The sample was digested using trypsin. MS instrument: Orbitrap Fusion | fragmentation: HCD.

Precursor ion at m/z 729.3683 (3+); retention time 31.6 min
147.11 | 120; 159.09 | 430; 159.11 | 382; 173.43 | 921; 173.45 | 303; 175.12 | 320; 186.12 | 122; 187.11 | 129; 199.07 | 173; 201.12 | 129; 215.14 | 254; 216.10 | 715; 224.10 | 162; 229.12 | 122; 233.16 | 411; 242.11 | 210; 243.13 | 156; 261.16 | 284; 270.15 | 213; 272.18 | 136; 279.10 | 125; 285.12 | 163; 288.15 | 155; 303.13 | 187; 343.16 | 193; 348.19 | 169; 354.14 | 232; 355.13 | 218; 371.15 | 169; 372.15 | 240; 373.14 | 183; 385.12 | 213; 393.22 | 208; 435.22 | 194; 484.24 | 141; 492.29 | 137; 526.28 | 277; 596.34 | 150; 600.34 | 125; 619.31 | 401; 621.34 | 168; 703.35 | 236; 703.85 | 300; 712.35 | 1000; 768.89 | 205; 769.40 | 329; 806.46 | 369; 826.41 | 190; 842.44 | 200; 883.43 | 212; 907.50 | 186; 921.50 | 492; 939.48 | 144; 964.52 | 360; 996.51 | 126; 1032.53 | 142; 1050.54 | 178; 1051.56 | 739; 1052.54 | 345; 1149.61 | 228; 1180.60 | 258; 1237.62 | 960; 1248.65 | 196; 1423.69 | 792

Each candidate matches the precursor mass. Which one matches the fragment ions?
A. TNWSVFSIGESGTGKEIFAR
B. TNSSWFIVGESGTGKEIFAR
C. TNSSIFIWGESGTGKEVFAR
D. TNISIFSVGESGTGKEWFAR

Select C (TNSSIFIWGESGTGKEVFAR). Totals of matched b and y ions: 4 for A, 5 for B, 18 for C and 5 for D.

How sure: 99%
Assigned peaks: {"175.12": "y1", "393.22": "y3", "492.29": "y4", "621.34": "y5", "806.46": "y7", "907.50": "y8", "964.52": "y9", "1051.56": "y10", "526.28": "y10²⁺", "1180.60": "y11", "1237.62": "y12", "619.31": "y12²⁺", "1423.69": "y13", "712.35": "y13²⁺", "768.89": "y14²⁺", "842.44": "y15²⁺", "216.10": "b2", "303.13": "b3", "703.35": "y13-H2O²⁺", "703.85": "y13-NH3²⁺", "199.07": "b2-NH3", "285.12": "b3-H2O", "372.15": "b4-H2O", "186.12": "int GK", "201.12": "int SI", "229.12": "int EV", "233.16": "int IF-CO", "261.16": "int IF", "270.15": "int SSI-H2O", "288.15": "int SSI", "348.19": "int SIF", "435.22": "int SSIF", "159.09": "imm. W", "769.40": "y14²⁺ isotope"}